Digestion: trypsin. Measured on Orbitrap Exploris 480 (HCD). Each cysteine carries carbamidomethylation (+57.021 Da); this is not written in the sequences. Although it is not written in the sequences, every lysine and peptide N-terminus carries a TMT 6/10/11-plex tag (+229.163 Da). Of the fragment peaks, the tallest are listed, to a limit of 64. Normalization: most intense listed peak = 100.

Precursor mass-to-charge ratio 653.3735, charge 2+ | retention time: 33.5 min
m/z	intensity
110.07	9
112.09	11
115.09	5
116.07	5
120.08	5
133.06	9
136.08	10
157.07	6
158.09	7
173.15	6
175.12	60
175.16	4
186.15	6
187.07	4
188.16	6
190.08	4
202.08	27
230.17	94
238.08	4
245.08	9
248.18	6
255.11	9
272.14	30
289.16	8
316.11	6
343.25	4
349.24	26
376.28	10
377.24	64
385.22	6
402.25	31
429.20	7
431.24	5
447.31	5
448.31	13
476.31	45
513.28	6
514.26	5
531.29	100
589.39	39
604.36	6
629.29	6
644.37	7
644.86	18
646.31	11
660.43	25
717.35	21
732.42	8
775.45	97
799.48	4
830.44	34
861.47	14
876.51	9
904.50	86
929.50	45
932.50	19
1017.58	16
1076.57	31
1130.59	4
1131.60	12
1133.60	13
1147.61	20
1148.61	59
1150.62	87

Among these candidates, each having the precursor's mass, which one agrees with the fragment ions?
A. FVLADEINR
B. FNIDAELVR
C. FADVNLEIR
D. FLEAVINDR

A, namely FVLADEINR. Matched fragment ions of the b and y series: 15 for A, 5 for B, 5 for C and 4 for D.

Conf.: secure, 99%
What each peak is: immonium R-NH3 (112.09), immonium F (120.08), y1-NH3 (158.09), y1 (175.12), int AD (187.07), tag ion (230.17), int DE (245.08), y2-NH3 (272.14), y2 (289.16), int ADE (316.11), a1 (349.24), b1 (377.24), y3-NH3 (385.22), y3 (402.25), int LADE (429.20), a2 (448.31), b2 (476.31), y4-H2O (513.28), y4-NH3 (514.26), y4 (531.29), b3 (589.39), y5-NH3 (629.29), prec-H2O^2 (644.37), prec-NH3^2 (644.86), y5 (646.31), b4 (660.43), y6 (717.35), b5 (775.45), y7 (830.44), a6 (876.51), b6 (904.50), y8 (929.50), b7 (1017.58)